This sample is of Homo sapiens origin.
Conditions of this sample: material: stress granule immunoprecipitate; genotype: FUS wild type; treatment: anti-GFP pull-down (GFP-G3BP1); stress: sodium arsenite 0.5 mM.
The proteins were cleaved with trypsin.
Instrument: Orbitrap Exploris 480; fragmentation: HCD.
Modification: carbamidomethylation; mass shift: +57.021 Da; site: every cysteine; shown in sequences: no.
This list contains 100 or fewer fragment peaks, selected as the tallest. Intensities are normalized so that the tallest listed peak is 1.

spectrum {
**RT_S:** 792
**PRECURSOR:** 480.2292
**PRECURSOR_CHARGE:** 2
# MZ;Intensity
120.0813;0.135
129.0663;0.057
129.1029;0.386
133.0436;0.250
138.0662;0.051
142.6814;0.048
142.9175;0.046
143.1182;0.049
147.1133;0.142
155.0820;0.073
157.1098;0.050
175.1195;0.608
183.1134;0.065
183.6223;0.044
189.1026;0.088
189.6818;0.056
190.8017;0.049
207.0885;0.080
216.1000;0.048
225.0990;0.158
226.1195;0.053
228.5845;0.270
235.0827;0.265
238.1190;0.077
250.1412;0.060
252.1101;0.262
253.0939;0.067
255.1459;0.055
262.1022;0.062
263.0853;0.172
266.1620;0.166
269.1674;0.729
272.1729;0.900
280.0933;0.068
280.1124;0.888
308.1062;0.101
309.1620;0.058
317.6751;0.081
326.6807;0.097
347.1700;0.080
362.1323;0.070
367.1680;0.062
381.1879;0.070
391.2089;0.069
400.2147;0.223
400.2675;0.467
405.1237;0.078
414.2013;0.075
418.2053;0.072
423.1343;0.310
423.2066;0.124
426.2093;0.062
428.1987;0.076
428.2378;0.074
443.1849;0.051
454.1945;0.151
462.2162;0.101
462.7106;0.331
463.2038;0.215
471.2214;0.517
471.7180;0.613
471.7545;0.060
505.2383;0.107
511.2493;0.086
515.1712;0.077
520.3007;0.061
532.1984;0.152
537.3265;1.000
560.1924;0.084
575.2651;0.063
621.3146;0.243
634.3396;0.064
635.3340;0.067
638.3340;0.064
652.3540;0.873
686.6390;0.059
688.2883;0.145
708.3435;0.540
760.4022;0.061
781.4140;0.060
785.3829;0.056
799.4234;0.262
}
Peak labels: 175.1195 = y1; 272.1729 = y2; 400.2675 = y3; 537.3265 = y4; 269.1674 = y4 2+; 652.3540 = y5; 326.6807 = y5 2+; 799.4234 = y6; 400.2147 = y6 2+; 308.1062 = b2; 423.1343 = b3; 560.1924 = b4; 688.2883 = b5; 157.1098 = y1-H2O; 255.1459 = y2-NH3; 520.3007 = y4-NH3; 634.3396 = y5-H2O; 317.6751 = y5-H2O 2+; 781.4140 = y6-H2O; 391.2089 = y6-H2O 2+; 405.1237 = b3-H2O; 133.0436 = a1; 280.1124 = a2; 532.1984 = a4; 471.2214 = prec-H2O 2+; 471.7180 = prec-NH3 2+; 225.0990 = internal-DH-CO; 253.0939 = internal-DH; 266.1620 = internal-HK; 381.1879 = internal-DHK; 120.0813 = imm F
First choice: CFDHKPR [high]
PTMs: only the fixed ones
Monoisotopic mass: 958.4443 Da
Error: -0.5 ppm
Intensity explained: 62%
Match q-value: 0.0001
Protein: Zinc finger CCCH domain-containing protein 7A (ZC3H7A, Q8IWR0)
Location: 575-581
Precursor neutral mass: 958.444 Da